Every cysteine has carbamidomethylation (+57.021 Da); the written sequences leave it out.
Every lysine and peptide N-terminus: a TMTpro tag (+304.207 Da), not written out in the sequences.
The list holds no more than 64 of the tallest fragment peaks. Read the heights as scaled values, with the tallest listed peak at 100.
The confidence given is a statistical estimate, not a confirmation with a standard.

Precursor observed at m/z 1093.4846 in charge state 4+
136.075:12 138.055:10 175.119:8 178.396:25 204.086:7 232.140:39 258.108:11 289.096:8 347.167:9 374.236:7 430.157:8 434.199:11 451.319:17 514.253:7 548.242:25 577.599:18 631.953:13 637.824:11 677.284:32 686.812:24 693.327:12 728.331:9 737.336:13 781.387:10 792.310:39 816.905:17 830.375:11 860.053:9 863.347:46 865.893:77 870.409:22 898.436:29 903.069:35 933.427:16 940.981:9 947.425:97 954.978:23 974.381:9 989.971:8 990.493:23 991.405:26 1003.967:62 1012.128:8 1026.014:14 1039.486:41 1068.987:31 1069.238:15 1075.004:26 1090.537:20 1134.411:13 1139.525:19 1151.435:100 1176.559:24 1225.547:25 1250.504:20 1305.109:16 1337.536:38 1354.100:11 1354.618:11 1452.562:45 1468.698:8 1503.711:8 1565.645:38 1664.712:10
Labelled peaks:
- 175.119: y(1)
- 232.140: y(2)
- 347.167: y(3)
- 434.199: y(4)
- 548.242: y(5)
- 677.284: y(6)
- 792.310: y(7)
- 863.347: y(8)
- 991.405: y(9)
- 1151.435: y(10)
- 1250.504: y(11)
- 1337.536: y(12)
- 1452.562: y(13)
- 1565.645: y(14)
- 1664.712: y(15)
- 514.253: b(5) 2+
- 686.812: b(8) 2+
- 737.336: b(9) 2+
- 830.375: b(10) 2+
- 865.893: b(11) 2+
- 577.599: b(11) 3+
- 947.425: b(12) 2+
- 631.953: b(12) 3+
- 1003.967: b(13) 2+
- 1039.486: b(14) 2+
- 693.327: b(14) 3+
- 1075.004: b(15) 2+
- 1139.525: b(16) 2+
- 1225.547: b(18) 2+
- 860.053: b(19) 3+
- 1354.100: b(20) 2+
- 903.069: b(20) 3+
- 1012.128: b(23) 3+
- 974.381: y(9)-NH3
- 1134.411: y(10)-NH3
- 637.824: b(8)-H3PO4 2+
- 728.331: b(9)-H2O 2+
- 781.387: b(10)-H3PO4 2+
- 816.905: b(11)-H3PO4 2+
- 898.436: b(12)-H3PO4 2+
- 954.978: b(13)-H3PO4 2+
- 990.493: b(14)-H3PO4 2+
- 1026.014: b(15)-H3PO4 2+
- 1090.537: b(16)-H3PO4 2+
- 1176.559: b(18)-H3PO4 2+
- 1305.109: b(20)-H3PO4 2+
- 1468.698: b(23)-H3PO4 2+
- 1068.987: p-H3PO4 4+
- 258.108: int(QE)
- 289.096: int(CQ)
- 430.157: int(EGDQ)
- 136.075: Imm-Y
- 1069.238: p-H3PO4 4+ isotope
Suggested sequence: RNT[Phospho]RDETDTWAYIAAEGDQEVLDSVCQADENSDGR (prob. 0.80) / RNTRDET[Phospho]DTWAYIAAEGDQEVLDSVCQADENSDGR (prob. 0.15)
Same sequence; the site is what is uncertain.
From protein: M-phase phosphoprotein 8 (MPHOSPH8, Q99549)
Organism: Homo sapiens

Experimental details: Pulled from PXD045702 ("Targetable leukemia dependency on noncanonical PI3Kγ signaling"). The sample under study is from Homo sapiens. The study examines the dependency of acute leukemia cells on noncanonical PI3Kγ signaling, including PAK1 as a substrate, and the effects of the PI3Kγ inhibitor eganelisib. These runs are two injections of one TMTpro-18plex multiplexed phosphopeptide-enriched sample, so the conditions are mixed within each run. Proteolytic enzyme: trypsin. How were the spectra acquired? On Orbitrap Fusion Lumos, using HCD.